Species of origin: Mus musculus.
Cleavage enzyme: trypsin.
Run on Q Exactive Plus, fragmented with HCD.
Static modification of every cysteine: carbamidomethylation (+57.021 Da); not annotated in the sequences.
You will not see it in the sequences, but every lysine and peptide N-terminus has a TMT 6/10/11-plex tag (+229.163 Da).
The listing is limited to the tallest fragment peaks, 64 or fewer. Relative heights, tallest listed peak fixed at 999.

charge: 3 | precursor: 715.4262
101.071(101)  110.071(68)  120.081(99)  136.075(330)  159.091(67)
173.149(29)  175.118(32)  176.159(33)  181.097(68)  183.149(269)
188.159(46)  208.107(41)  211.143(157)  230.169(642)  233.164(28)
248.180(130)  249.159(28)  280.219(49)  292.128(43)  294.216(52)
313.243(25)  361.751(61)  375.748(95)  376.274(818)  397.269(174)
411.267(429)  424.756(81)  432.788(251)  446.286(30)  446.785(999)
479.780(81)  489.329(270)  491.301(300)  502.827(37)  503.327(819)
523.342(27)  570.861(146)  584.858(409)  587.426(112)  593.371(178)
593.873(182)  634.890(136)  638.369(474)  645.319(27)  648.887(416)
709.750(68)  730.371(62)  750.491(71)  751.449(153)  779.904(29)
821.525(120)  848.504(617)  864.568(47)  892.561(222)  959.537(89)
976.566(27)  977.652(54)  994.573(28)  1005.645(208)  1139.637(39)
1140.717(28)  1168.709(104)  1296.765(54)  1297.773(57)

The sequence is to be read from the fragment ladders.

The precursor's neutral mass is 2143.257 Da, given m/z 715.4262 and charge 3+.

Beginning at water plus a proton (19.018), read the y ions from the C-terminus:
y1 376.274: +357.256 = K(+229.16)
y2 491.301: +115.027 = D
y3 638.369: +147.068 = F
y4 751.449: +113.080 = L/I
y5 848.504: +97.055 = P
y6 976.566: +128.062 = Q
Difference between MH+ and the last y ion: 1167.70 = a stretch of undetermined residues

b-ion series, N-terminus onward, starting at 1.007 (a proton):
b1 587.426: +586.419 = K(+229.16) with the terminal +229.16
b2 750.491: +163.065 = Y
b3 821.525: +71.034 = A
b4 892.561: +71.036 = A
b5 1005.645: +113.084 = L/I
b6 1168.709: +163.064 = Y
b7 1296.765: +128.056 = Q

Record: peptide KYAALYQPLFDK, matched; mass 2143.265 Da, calculated. The mass differences alone cannot distinguish L from I.

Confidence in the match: 99%
Assigned peaks: 376.274 [y_1], 491.301 [y_2], 638.369 [y_3], 751.449 [y_4], 848.504 [y_5], 424.756 [y_5 2+], 976.566 [y_6], 587.426 [b_1], 294.216 [b_1 2+], 750.491 [b_2], 375.748 [b_2 2+], 821.525 [b_3], 411.267 [b_3 2+], 892.561 [b_4], 446.785 [b_4 2+], 1005.645 [b_5], 503.327 [b_5 2+], 1168.709 [b_6], 584.858 [b_6 2+], 1296.765 [b_7], 648.887 [b_7 2+], 959.537 [y_6-NH3], 479.780 [y_6-H2O 2+], 864.568 [a_4], 977.652 [a_5], 1140.717 [a_6], 709.750 [parent-NH3 3+], 183.149 [int PL-CO], 211.143 [int PL], 292.128 [int YQ], 101.071 [imm Q], 120.081 [imm F], 136.075 [imm Y], 230.169 [intact tag], 1297.773 [b_7 isotope]